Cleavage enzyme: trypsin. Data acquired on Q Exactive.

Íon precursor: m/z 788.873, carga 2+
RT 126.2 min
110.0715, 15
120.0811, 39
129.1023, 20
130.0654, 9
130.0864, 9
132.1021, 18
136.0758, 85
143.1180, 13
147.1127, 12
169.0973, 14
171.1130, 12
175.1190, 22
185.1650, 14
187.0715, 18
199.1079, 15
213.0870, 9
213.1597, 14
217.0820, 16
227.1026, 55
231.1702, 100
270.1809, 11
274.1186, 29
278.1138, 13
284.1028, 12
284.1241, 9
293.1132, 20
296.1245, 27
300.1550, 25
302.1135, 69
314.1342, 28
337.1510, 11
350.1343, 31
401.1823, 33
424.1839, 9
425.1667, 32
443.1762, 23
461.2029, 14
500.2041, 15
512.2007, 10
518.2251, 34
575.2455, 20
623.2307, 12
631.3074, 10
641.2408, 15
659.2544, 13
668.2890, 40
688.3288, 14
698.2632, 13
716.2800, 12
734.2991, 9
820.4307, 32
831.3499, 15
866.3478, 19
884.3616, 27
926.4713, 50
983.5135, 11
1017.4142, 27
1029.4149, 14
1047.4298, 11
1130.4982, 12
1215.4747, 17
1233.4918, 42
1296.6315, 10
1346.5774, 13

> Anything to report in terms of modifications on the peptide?
Modifications to report: none.

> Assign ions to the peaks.
y1 +L (132.1021), y2 +V (231.1702), b2 +ES (217.0820), b3 +P (314.1342), b4 +E (443.1762), b6 +SE (659.2544), b7 +G (716.2800), b9 +PA (884.3616), b10 +Y (1047.4298), b12 +EG (1233.4918), b13 +L (1346.5774), y2-H2O (213.1597), b3-H2O (296.1245), b4-H2O (425.1667), b5-H2O (512.2007), b6-H2O (641.2408), b7-H2O (698.2632), b9-H2O (866.3478), b10-H2O (1029.4149), b12-H2O (1215.4747), int GLV (270.1809), int EGP (284.1241), int EGL (300.1550), int YEG (350.1343), int PAYE (461.2029), int PAYEG (518.2251), int PAYEGL (631.3074), immonium Y (136.0758)

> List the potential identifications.
ESPESEGPAYEGLVL
Assignment confidence: high, 99%